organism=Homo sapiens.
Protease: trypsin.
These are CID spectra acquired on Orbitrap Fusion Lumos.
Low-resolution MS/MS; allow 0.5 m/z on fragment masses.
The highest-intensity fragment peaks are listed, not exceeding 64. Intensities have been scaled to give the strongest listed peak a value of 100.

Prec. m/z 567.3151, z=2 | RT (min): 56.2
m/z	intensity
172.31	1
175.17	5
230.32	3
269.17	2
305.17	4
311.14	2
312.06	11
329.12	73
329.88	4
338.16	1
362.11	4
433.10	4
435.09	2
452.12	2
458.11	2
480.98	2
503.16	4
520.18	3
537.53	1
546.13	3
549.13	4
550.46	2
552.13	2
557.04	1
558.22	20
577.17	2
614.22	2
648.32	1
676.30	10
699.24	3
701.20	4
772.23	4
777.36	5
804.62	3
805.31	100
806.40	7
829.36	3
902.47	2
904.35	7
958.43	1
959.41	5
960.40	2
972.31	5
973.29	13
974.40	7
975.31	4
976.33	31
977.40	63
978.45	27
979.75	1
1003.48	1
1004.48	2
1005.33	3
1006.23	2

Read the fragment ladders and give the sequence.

The precursor at m/z 567.3151 with charge 2+ has a neutral mass of 1132.616 Da.

Here is the y series, read from the C-terminus and starting from water plus a proton (19.018):
y 329.12: +310.10 = possibly F + Y, or M(+15.99) + Y (order not shown)
y 458.11: +128.99 = E
y 614.22: +156.11 = possibly R, or G + V (order not shown)
y 701.20: +86.98 = S
y 772.23: +71.03 = A
MH+ - last y ion: 361.39 = G with the terminal +304.21

With a proton (1.007) as the starting point, the b ladder from the N-terminus reads:
b1 362.11: +361.10 = G with the terminal +304.21
b2 433.10: +70.99 = A
b3 520.18: +87.08 = S
b4 577.17: +56.99 = G
b5 676.30: +99.13 = V
b6 805.31: +129.01 = E
b8 959.41: +154.10 = possibly G + P (order not shown)
From the last b ion to the whole peptide (MH+ - H2O): 156.20 = R

These steps get as far as (+304.21)-GASGVE{154.10}R, leaving the gaps open.

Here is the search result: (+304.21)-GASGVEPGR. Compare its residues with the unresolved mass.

The gap of 154.10 is PG, calculated 154.074.
The whole peptide comes to 1132.616 Da, against 1132.616 measured.

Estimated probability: 0.99
Marked peaks: 329.12: y3; 458.11: y4; 614.22: y6; 701.20: y7; 772.23: y8; 362.11: b1; 433.10: b2; 520.18: b3; 577.17: b4; 676.30: b5; 805.31: b6; 959.41: b8; 311.14: y3-H2O; 312.06: y3-NH3; 503.16: b3-NH3; 777.36: a6; 558.22: prec-H2O++; 806.40: b6 isotope; 960.40: b8 isotope